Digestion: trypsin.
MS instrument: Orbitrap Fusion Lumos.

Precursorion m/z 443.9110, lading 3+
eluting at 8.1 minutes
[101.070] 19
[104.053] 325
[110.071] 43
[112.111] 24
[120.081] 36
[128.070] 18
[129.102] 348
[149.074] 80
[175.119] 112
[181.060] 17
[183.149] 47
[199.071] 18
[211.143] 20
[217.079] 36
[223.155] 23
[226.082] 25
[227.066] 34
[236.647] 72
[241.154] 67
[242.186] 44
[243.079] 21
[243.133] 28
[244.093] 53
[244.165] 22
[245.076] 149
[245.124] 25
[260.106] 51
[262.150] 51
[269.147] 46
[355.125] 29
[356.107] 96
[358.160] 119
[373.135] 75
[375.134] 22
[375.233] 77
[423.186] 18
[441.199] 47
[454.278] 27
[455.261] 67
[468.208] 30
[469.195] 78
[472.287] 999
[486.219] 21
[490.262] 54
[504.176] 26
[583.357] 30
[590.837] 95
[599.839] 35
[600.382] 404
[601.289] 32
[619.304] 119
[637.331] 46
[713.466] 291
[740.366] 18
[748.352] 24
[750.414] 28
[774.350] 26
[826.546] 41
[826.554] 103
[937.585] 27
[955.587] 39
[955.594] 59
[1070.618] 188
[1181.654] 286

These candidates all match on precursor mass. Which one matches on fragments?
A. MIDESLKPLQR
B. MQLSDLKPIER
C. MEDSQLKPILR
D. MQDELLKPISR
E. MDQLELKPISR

D, MQDELLKPISR.

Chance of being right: 99%
Matched peaks: 472.287 = y4; 600.382 = y5; 104.053 = Imm-M; 713.466 = y6; 1181.654 = y10-NH3; 1070.618 = y9; 245.076 = internal DE; 358.160 = internal DEL; 175.119 = y1; 826.554 = y7; 590.837 = y10-H2O^2+; 375.233 = y3; 373.135 = internal QDE; 236.647 = y4^2+; 455.261 = y4-NH3; 955.594 = y8; 244.093 = internal QD; 262.150 = y2; 260.106 = b2; 183.149 = internal PI-CO; 242.186 = internal LK; 217.079 = internal DE-CO; 599.839 = y10^2+; 227.066 = internal DE-H2O; 583.357 = y5-NH3; 355.125 = internal QDE-H2O; 243.133 = internal EL; 454.278 = y4-H2O; 937.585 = y8-H2O; 504.176 = b4; 245.124 = y2-NH3; 375.134 = b3; 243.079 = b2-NH3; 486.219 = internal QDEL; 211.143 = internal PI; 101.070 = Imm-Q